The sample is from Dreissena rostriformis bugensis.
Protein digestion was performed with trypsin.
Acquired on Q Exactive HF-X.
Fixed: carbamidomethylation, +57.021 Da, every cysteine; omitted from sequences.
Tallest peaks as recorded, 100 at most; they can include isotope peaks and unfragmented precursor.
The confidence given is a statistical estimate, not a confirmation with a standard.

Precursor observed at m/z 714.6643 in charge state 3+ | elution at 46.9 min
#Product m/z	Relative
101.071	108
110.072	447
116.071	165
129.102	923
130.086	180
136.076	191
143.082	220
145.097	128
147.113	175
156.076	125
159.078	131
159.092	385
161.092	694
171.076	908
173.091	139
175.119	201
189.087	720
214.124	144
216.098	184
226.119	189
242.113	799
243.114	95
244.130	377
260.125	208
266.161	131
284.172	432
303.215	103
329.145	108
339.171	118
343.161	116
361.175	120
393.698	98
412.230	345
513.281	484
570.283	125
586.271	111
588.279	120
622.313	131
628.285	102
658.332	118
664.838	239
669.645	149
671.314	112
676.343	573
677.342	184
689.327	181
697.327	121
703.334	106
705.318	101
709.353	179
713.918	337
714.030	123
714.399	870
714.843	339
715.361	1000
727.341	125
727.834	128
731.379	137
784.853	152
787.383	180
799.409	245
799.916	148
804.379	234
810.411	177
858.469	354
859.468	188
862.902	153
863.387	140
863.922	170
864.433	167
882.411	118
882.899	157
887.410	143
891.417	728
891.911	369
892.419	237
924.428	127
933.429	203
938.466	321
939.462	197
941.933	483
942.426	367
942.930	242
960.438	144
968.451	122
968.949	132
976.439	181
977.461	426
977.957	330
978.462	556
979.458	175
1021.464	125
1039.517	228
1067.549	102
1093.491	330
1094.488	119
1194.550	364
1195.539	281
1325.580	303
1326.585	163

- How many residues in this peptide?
  It has 21 residues.

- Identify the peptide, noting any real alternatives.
  TSATGGVDKM[+15.9949]TDASQYTGAHK (0.99)

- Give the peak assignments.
  101.071 immonium Q; 110.072 immonium H; 129.102 y1-H2O; 130.086 y1-NH3; 136.076 immonium Y; 145.097 AT-CO internal; 147.113 y1; 159.078 SA internal; 161.092 a2; 171.076 b2-H2O; 173.091 AT internal; 189.087 b2; 216.098 SQ internal; 242.113 b3-H2O; 243.114 b3-H2O iso1; 244.130 DK internal; 260.125 b3; 266.161 y2-H2O; 284.172 y2; 329.145 GGVD internal; 343.161 b4-H2O; 361.175 b4; 393.698 y7-H2O²⁺; 412.230 y4; 513.281 y5; 658.332 y6-H2O; 676.343 y6; 677.342 y6 iso1; 727.341 y13²⁺; 784.853 y14²⁺; 787.383 y7-NH3; 862.902 y16²⁺; 882.411 y17-H2O²⁺; 882.899 y17-NH3²⁺; 933.429 y18-NH3²⁺; 941.933 y18²⁺; 968.451 y19-H2O²⁺; 968.949 y19-H2O²⁺ iso1; 977.461 y19²⁺; 977.957 y19²⁺ iso1; 978.462 y19²⁺ iso2; 1325.580 y12; 1326.585 y12 iso1

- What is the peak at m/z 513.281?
  The m/z 513.281 peak is y5, meaning the last 5 residues (TGAHK), charge 1+.

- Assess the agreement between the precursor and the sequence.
  With a calculated m/z of 714.6638, the error comes to +0.7 ppm.

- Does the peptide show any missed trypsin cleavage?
  Yes, 1: after K9.